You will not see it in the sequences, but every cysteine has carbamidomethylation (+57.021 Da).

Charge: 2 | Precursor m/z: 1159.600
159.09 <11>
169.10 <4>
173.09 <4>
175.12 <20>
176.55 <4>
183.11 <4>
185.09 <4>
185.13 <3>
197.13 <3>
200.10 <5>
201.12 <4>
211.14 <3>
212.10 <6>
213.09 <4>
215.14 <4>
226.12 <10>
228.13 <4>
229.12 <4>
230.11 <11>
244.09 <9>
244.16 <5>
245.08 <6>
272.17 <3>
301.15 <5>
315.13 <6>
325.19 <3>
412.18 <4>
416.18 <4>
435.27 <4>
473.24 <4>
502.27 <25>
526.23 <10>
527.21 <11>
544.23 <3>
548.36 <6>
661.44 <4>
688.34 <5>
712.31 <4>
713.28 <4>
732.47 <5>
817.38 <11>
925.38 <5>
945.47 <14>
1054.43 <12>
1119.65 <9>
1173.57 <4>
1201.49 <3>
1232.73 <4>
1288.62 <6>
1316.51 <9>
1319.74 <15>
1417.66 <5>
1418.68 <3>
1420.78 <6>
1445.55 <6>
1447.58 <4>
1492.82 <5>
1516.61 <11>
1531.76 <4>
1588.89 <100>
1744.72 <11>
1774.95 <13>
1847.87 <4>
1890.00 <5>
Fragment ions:
175.12,y(1) +R
435.27,y(3) +FL
548.36,y(4) +L
661.44,y(5) +I
732.47,y(6) +A
1119.65,y(9) +NCI
1232.73,y(10) +L
1319.74,y(11) +S
1420.78,y(12) +T
1588.89,y(14) +PA
1774.95,y(15) +W
1890.00,y(16) +D
230.11,b(2) +QT
301.15,b(3) +A
544.23,b(5) +QD
212.10,b(2)-18
213.09,b(2)-17
412.18,b(4)-17
526.23,b(5)-18
527.21,b(5)-17
712.31,b(6)-18
713.28,b(6)-17
169.10,PA internal
173.09,TA internal
183.11,SL-18 internal
185.13,IA internal
200.10,AQ internal
201.12,SL internal
228.13,LN internal
244.09,QD internal
315.13,AQD internal
416.18,TAQD internal
159.09,immonium W
Potential peptides:
1) QTAQDWPATSLNCIAILFLR (prob. 0.99)
Mods: only the fixed ones
Formula: C104H164N28O30S
Bonds covered: 14 of 19
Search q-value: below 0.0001
Organism: Homo sapiens
Residues whose order the peaks leave open: Q1-T2, P7-A8, N12-I14, F18-L19

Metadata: The sample under study is from Homo sapiens. Recorded for this sample: strain: SW1710; material: cultured cells; genotype: HDAC5 overexpression (lentiviral); health: urothelial carcinoma; medium: DMEM GlutaMAX with 10% fetal calf serum. Cleavage enzyme: trypsin. The instrument in this experiment was Q Exactive; ions were fragmented by HCD.